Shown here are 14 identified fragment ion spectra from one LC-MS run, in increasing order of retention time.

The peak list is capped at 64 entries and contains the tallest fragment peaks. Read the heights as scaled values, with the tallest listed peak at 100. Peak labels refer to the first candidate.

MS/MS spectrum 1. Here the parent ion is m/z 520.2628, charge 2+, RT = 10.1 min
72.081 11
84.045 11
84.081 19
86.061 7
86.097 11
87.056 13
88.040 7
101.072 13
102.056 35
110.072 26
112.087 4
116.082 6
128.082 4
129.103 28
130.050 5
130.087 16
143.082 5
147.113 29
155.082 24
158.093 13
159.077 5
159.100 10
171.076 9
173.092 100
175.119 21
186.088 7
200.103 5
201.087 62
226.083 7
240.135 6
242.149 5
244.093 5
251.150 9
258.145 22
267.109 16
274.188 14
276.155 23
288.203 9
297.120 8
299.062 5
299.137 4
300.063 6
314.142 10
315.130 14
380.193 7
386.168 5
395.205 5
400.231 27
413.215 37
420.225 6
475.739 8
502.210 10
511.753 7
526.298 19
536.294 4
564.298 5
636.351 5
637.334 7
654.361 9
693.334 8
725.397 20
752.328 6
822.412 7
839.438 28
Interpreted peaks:
147.113  y1
276.155  y2
413.215  y3
526.298  y4
654.361  y5
725.397  y6
839.438  y7
420.225  y7²⁺
201.087  b2
315.130  b3
386.168  b4
129.103  y1-H2O
130.087  y1-NH3
258.145  y2-H2O
395.205  y3-H2O
636.351  y5-H2O
637.334  y5-NH3
822.412  y7-NH3
475.739  y8-H2O²⁺
297.120  b3-H2O
173.092  a2
511.753  p-NH3²⁺
158.093  int(NA-CO)
186.088  int(NA)
200.103  int(AQ)
226.083  int(EN-H2O)
242.149  int(QL)
244.093  int(EN)
251.150  int(LH)
267.109  int(HE)
380.193  int(LHE)
84.045  imm(E-H2O)
84.081  imm(K-NH3)
86.097  imm(L/I)
87.056  imm(N)
101.072  imm(Q)
102.056  imm(E)
110.072  imm(H)
Assignment: AENAQLHEK
Estimated probability: 0.99
Lower-ranked matches: -
Matched intensity: 74%
Cleavages seen: 7 of 8

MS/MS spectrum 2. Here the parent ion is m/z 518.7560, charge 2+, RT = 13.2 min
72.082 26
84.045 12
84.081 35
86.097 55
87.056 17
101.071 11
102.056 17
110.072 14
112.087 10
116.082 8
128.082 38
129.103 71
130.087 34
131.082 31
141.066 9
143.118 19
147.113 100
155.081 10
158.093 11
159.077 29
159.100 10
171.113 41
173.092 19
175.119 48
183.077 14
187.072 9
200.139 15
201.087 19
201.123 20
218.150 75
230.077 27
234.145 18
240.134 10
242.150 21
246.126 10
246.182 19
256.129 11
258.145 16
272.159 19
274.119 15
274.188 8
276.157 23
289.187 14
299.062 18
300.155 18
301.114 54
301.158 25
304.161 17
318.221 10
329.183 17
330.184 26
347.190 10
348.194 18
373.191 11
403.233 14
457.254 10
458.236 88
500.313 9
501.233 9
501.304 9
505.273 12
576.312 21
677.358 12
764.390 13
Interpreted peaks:
175.119  y1
505.273  y5
576.312  y6
677.358  y7
764.390  y8
159.077  b2
158.093  y1-NH3
141.066  b2-H2O
131.082  a2
72.082  imm(V)
87.056  imm(N)
112.087  imm(R-NH3)
Assignment: SANSTASSVGR
Estimated probability: 0.90
Lower-ranked matches: -
Matched intensity: 17%
Cleavages seen: 6 of 10

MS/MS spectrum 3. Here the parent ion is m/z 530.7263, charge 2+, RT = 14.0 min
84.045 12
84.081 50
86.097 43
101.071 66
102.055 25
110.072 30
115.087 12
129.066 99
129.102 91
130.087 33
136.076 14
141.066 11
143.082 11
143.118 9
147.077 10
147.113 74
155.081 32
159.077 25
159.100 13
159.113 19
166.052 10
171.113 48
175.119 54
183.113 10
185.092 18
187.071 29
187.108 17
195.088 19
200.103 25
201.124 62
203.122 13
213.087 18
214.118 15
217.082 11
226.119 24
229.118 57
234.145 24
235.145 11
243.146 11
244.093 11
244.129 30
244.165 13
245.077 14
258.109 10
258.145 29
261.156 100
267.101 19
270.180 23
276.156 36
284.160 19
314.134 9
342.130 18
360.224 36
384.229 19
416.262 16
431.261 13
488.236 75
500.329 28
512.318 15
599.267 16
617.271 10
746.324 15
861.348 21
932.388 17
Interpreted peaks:
147.113  y1
276.156  y2
488.236  y4
746.324  y6
861.348  y7
932.388  y8
129.066  b2
200.103  b3
129.102  y1-H2O
130.087  y1-NH3
258.145  y2-H2O
599.267  y5-H2O
101.071  a2
258.109  int(AAD)
342.130  int(EPD)
84.045  imm(E-H2O)
84.081  imm(K-NH3)
102.055  imm(E)
Assignment: GAADEEPDEK
Estimated probability: 0.99
Lower-ranked matches: -
Matched intensity: 40%
Cleavages seen: 6 of 9

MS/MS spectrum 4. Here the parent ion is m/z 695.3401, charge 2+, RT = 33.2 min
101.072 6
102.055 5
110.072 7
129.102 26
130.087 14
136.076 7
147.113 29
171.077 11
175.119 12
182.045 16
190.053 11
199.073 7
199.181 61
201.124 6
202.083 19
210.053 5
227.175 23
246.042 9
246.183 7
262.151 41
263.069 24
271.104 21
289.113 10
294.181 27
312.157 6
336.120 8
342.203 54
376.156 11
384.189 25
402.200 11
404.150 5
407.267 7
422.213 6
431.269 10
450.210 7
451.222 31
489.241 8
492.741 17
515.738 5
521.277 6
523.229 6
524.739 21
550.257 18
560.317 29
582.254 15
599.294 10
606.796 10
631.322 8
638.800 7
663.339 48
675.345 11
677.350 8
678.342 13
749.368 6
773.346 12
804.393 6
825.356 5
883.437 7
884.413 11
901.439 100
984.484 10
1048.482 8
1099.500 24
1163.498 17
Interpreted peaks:
147.113  y1
431.269  y3
560.317  y4
675.345  y5
804.393  y6
901.439  y7
451.222  y7²⁺
1048.482  y8
524.739  y8²⁺
1163.498  y9
582.254  y9²⁺
638.800  y10²⁺
227.175  b2
342.203  b3
489.241  b4
129.102  y1-H2O
130.087  y1-NH3
883.437  y7-H2O
884.413  y7-NH3
492.741  y8-CH4SO²⁺
515.738  y8-H2O²⁺
1099.500  y9-CH4SO
550.257  y9-CH4SO²⁺
606.796  y10-CH4SO²⁺
199.181  a2
663.339  p-CH4SO²⁺
263.069  int(DM(+15.99))
376.156  int(LDM(+15.99))
101.072  imm(Q)
102.055  imm(E)
Assignment: LLDM(+15.99)PEDERQK
Estimated probability: 0.99
Lower-ranked matches: -
Matched intensity: 64%
Cleavages seen: 9 of 10

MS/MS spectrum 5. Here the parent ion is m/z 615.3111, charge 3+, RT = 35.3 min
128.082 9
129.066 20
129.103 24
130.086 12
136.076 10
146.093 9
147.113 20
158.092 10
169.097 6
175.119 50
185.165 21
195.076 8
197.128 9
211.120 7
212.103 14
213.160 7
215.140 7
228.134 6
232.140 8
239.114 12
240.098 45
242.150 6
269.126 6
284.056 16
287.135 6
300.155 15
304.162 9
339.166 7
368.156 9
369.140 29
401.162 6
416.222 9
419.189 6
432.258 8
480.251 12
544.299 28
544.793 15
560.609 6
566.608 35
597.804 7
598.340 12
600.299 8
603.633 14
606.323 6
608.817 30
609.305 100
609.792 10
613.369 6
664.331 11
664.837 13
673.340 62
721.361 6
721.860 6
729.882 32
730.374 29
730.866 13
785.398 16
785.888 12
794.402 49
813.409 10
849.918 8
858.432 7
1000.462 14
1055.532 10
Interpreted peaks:
147.113  y1
432.258  y3
544.299  y8²⁺
608.817  y9²⁺
673.340  y10²⁺
729.882  y11²⁺
794.402  y12²⁺
858.432  y13²⁺
129.103  y1-H2O
130.086  y1-NH3
664.331  y10-H2O²⁺
721.361  y11-NH3²⁺
785.398  y12-H2O²⁺
785.888  y12-NH3²⁺
849.918  y13-NH3²⁺
239.114  b2-H2O
240.098  b2-NH3
368.156  b3-H2O
369.140  b3-NH3
609.305  p-H2O³⁺
664.837  y10-H2O²⁺ iso1
721.860  y11-NH3²⁺ iso1
Assignment: QQEIEEQRLEEERK
Estimated probability: 0.99
Lower-ranked matches: -
Matched intensity: 52%
Cleavages seen: 8 of 13

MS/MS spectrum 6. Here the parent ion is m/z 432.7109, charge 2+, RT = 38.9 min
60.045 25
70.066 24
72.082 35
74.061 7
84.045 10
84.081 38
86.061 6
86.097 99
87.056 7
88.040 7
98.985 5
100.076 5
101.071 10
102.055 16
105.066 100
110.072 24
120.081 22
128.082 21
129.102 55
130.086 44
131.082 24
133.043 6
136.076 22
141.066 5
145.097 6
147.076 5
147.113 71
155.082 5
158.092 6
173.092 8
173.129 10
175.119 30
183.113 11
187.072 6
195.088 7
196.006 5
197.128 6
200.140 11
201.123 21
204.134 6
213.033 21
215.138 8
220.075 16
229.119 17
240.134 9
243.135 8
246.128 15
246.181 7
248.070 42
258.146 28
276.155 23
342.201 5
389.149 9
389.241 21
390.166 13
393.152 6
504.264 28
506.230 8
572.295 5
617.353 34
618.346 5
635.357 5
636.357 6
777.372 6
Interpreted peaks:
147.113  y1
276.155  y2
389.241  y3
504.264  y4
617.353  y5
777.372  y6
248.070  b2
129.102  y1-H2O
130.086  y1-NH3
258.146  y2-H2O
60.045  a1
220.075  a2
342.201  int(IDI)
389.149  int(C(+57.02)ID)
84.045  imm(E-H2O)
84.081  imm(K-NH3)
86.097  imm(L/I)
88.040  imm(D)
102.055  imm(E)
133.043  imm(C(cam))
Assignment: SC(+57.02)IDIEK
Estimated probability: 0.99
Lower-ranked matches: -
Matched intensity: 49%
Cleavages seen: 6 of 6

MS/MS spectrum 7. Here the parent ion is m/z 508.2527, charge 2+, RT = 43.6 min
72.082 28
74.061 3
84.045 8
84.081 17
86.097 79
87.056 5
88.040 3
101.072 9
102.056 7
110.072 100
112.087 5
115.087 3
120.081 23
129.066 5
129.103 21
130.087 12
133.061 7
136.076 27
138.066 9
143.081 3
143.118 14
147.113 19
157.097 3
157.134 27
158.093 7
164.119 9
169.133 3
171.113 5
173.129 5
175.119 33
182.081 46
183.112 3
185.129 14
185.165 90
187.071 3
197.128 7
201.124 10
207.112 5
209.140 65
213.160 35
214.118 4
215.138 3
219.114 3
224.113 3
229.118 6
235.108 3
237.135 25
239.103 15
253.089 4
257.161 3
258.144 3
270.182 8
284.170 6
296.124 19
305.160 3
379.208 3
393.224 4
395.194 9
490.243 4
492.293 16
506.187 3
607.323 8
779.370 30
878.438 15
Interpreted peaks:
175.119  y1
492.293  y4
607.323  y5
779.370  y7
878.438  y8
237.135  b2
158.093  y1-NH3
257.161  y2-NH3
209.140  a2
72.082  imm(V)
88.040  imm(D)
110.072  imm(H)
112.087  imm(R-NH3)
120.081  imm(F)
Assignment: HVGDDFAVR
Estimated probability: 0.99
Lower-ranked matches: -
Matched intensity: 37%
Cleavages seen: 5 of 8

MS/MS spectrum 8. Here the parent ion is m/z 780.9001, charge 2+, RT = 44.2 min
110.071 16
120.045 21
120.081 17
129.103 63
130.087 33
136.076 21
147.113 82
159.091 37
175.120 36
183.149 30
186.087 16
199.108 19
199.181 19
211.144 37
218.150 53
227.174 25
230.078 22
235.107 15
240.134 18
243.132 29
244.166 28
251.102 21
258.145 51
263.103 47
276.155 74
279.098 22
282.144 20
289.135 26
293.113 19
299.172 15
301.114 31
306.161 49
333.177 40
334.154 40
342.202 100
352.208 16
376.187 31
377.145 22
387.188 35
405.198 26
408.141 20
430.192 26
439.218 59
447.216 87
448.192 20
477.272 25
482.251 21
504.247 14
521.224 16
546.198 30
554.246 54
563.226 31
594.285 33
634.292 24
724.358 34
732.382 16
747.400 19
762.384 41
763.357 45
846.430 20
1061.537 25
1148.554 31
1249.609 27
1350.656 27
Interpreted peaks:
147.113  y1
732.382  y8
846.430  y10
1061.537  y13
1148.554  y14
1249.609  y15
1350.656  y16
724.358  y17²⁺
211.144  b2
129.103  y1-H2O
130.087  y1-NH3
183.149  a2
Assignment: LPTTSGGTGGPSTSGGVK
Estimated probability: 0.90
Lower-ranked matches: -
Matched intensity: 21%
Cleavages seen: 8 of 17

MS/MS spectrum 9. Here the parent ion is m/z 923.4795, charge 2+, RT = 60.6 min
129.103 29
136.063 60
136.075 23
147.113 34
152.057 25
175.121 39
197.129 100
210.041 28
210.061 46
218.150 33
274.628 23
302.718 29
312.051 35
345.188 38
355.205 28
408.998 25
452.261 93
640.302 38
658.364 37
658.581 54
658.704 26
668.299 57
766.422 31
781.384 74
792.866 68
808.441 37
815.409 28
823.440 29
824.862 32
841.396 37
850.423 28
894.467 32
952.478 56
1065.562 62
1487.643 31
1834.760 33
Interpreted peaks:
147.113  y1
218.150  y2
355.205  y3
452.261  y4
766.422  y7
952.478  y9
1065.562  y10
658.364  y12²⁺
668.299  b7
781.384  b8
894.467  b9
850.423  b17²⁺
129.103  y1-H2O
640.302  a7
Assignment: ISGESGHLIADVQSPHAK
Estimated probability: 0.99
Lower-ranked matches: -
Matched intensity: 43%
Cleavages seen: 9 of 17

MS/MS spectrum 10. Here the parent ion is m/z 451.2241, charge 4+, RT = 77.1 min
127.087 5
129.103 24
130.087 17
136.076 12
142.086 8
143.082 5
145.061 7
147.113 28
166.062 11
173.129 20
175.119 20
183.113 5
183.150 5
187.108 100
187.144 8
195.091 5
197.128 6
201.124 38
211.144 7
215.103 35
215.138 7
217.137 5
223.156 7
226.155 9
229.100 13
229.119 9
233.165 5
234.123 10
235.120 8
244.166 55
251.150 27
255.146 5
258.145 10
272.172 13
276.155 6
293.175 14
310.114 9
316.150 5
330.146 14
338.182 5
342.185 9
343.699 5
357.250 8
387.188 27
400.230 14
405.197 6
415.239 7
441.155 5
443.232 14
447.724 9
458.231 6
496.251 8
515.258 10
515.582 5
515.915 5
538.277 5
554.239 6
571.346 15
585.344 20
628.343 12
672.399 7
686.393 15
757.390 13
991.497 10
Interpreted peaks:
175.119  y1
272.172  y2
400.230  y3
515.258  y4
628.343  y5
757.390  y6
447.724  y7²⁺
991.497  y8
496.251  y8²⁺
458.231  y11³⁺
515.582  y13³⁺
145.061  b2
258.145  b3
255.146  y2-NH3
515.915  y13³⁺ iso1
Assignment: GSIDGHMLPHEIDQPR
Estimated probability: 0.99
Lower-ranked matches: -
Matched intensity: 17%
Cleavages seen: 11 of 15

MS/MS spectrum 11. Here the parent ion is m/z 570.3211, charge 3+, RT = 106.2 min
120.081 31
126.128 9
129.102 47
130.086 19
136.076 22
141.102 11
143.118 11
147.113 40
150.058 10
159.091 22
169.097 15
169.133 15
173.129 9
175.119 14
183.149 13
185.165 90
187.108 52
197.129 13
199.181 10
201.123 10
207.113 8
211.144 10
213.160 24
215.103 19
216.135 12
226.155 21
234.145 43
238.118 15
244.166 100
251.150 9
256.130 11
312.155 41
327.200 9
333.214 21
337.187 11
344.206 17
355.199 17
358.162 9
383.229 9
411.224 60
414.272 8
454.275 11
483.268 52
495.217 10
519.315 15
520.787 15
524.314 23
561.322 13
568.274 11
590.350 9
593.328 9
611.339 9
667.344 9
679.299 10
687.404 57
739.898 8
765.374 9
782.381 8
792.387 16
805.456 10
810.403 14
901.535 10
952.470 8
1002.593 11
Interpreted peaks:
147.113  y1
234.145  y2
333.214  y3
519.315  y5
590.350  y6
687.404  y7
344.206  y7²⁺
901.535  y9
1002.593  y10
213.160  b2
129.102  y1-H2O
130.086  y1-NH3
216.135  y2-H2O
414.272  y4-H2O
561.322  y11-H2O²⁺
739.898  y14-H2O²⁺
185.165  a2
238.118  int(PAS-H2O)
256.130  int(PAS)
355.199  int(PASV)
358.162  int(LED)
383.229  int(TIPA)
495.217  int(EDLH)
Assignment: VLEDLHTTIPASVVSK
Estimated probability: 0.99
Lower-ranked matches: -
Matched intensity: 40%
Cleavages seen: 9 of 15

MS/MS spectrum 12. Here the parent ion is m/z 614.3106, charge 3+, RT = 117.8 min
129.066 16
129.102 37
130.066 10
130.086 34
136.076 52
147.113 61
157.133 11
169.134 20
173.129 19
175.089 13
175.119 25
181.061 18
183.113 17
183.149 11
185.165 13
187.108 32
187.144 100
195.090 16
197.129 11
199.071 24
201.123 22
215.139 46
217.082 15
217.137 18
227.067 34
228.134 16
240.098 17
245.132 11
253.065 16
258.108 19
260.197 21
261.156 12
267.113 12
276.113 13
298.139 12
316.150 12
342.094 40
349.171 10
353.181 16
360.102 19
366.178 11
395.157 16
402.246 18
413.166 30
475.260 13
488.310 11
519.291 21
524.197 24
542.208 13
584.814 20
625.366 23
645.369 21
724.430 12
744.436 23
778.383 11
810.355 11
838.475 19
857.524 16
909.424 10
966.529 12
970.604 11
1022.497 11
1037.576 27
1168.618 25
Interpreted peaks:
147.113  y1
260.197  y2
488.310  y4
625.366  y5
724.430  y6
838.475  y7
966.529  y8
1037.576  y9
519.291  y9²⁺
1168.618  y10
584.814  y10²⁺
360.102  b3
129.102  y1-H2O
130.086  y1-NH3
475.260  y8-NH3²⁺
227.067  b2-H2O
342.094  b3-H2O
542.208  b5-H2O
217.082  a2
298.139  int(DVT-H2O)
316.150  int(DVT)
366.178  int(VHE)
Assignment: EDDVTIMAQNVHEVIK
Estimated probability: 0.99
Lower-ranked matches: -
Matched intensity: 37%
Cleavages seen: 10 of 15

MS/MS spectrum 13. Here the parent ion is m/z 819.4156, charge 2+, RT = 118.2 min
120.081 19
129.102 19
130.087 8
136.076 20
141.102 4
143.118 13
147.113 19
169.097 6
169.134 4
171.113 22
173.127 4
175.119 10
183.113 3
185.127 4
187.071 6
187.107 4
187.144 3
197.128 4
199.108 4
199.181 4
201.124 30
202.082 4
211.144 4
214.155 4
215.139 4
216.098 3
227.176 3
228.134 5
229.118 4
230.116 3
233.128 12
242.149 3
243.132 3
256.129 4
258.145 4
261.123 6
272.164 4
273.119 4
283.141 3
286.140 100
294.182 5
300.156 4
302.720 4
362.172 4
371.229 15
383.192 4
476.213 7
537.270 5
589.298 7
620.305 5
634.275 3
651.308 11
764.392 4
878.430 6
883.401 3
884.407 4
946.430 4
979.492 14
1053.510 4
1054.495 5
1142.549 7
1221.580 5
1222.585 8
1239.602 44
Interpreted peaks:
147.113  y1
294.182  y2
537.270  y4
651.308  y5
764.392  y6
878.430  y7
979.492  y8
1142.549  y9
1239.602  y10
620.305  y10²⁺
171.113  b2
286.140  b3
129.102  y1-H2O
130.087  y1-NH3
1221.580  y10-H2O
1222.585  y10-NH3
143.118  a2
258.145  a3
187.071  int(AD)
201.124  int(DI-CO)
211.144  int(IP)
216.098  int(TN)
228.134  int(NI)
229.118  int(DI)
233.128  int(PY-CO)
261.123  int(PY)
300.156  int(ADI)
362.172  int(PYT)
476.213  int(PYTN)
589.298  int(PYTNI)
120.081  imm(F)
136.076  imm(Y)
Assignment: VADIPYTNINNEFK
Estimated probability: 0.99
Lower-ranked matches: -
Matched intensity: 75%
Cleavages seen: 11 of 13

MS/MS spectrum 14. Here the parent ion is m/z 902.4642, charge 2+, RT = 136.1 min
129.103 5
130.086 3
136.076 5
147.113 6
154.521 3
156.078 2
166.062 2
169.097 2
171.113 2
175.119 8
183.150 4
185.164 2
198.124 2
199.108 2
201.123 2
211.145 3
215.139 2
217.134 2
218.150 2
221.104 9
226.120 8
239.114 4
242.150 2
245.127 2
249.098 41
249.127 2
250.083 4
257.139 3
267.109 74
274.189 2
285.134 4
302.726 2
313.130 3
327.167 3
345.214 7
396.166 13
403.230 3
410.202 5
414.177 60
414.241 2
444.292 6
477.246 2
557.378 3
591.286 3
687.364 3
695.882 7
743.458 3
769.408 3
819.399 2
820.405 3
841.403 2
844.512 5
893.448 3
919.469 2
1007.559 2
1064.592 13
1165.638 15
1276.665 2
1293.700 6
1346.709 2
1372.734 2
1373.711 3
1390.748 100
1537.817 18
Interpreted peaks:
175.119  y1
274.189  y2
444.292  y4
557.378  y5
743.458  y6
844.512  y7
1007.559  y8
1064.592  y9
1165.638  y10
1293.700  y11
1390.748  y12
695.882  y12²⁺
1537.817  y13
769.408  y13²⁺
267.109  b2
414.177  b3
414.241  y7-NH3²⁺
1276.665  y11-NH3
1372.734  y12-H2O
1373.711  y12-NH3
687.364  y12-NH3²⁺
249.098  b2-H2O
396.166  b3-H2O
239.114  a2
893.448  p-H2O²⁺
171.113  int(IG)
198.124  int(PQ-CO)
217.134  int(FP-CO)
226.120  int(PQ)
245.127  int(FP)
257.139  int(HF-CO)
285.134  int(HF)
327.167  int(PQT)
136.076  imm(Y)
Assignment: EHFPQTGYTWIGLVR
Estimated probability: 0.99
Lower-ranked matches: -
Matched intensity: 82%
Cleavages seen: 12 of 14

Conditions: The study's record names Caenorhabditis elegans and Homo sapiens. Digestion was done with trypsin. Peptides were fragmented with HCD and the spectra were recorded on Q Exactive HF.